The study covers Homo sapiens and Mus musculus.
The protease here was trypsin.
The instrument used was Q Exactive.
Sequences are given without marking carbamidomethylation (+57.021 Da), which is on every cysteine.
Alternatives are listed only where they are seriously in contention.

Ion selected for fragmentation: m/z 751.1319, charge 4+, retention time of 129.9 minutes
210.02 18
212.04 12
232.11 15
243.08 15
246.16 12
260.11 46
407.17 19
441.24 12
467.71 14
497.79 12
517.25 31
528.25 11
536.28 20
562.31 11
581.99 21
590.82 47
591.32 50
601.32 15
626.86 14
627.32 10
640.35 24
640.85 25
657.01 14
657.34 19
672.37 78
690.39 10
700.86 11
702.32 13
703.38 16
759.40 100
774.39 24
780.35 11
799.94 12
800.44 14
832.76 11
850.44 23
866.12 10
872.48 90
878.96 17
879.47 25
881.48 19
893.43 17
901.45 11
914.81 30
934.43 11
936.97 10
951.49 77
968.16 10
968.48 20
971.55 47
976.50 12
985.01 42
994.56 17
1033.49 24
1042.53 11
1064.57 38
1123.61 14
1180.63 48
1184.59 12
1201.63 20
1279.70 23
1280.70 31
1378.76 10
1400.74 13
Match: VCFVKFHDPDSAVVAQHLTNTVFVDR
How sure: confident, 99%
Modifications: only the fixed ones
Molecular formula: C135H205N37O39S
Backbone bonds with an ion: 15 of 25
Stretches of unproven order: F6-H7, P9-D10, S11-A12, A15-Q16, N20-V22, F23-R26
Peak identities: 536.28 y4, 850.44 y7 +NTV, 951.49 y8 +T, 1064.57 y9 +L, 1201.63 y10 +H, 601.32 y10++, 1400.74 y12 +AQ, 700.86 y12++, 799.94 y14++ +VV, 878.96 y16++ +SA, 985.01 y18++ +PD, 657.01 y18+++, 1042.53 y19++ +D, 1184.59 y21++ +FH, 832.76 y22+++ +K, 914.81 y24+++ +FV, 968.16 y25+++ +C, 260.11 b2 +VC, 407.17 b3 +F, 1033.49 b8, 517.25 b8++, 702.32 b12++, 976.50 y18-NH3++, 232.11 a2, 528.25 internal KFHD, 657.34 y18+++ isotope, 800.44 y14++ isotope, 879.47 y16++ isotope
Likely interfering peptide: LLSRPQDALEGVVLSPSLEAR [z=3] - 246.16 y2, 672.37 y6, 759.40 y7, 872.48 y8, 881.48 b8, 971.55 y9, 994.56 b9, 1123.61 b10, 1180.63 b11, 1279.70 b12, 1378.76 b13